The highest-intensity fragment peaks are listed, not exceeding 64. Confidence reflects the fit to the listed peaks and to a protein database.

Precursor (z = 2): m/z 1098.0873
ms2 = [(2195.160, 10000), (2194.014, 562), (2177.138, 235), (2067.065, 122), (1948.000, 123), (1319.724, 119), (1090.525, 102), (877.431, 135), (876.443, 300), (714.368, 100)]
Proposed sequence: KDDIQLYPNPVSDVLHITK
Confidence: low, 60%
Peak identities:
  1319.724 y12
  2067.065 y18
  876.443 b7
  1948.000 b17
  2195.160 p

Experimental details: Derived from Chryseobacterium nematophagum. Sample details: material: culture supernatant (secreted proteins); genotype: wild type; time: overnight culture; extract: TCA precipitation. Cleavage enzyme: trypsin. Note that the instrument was timsTOF HT.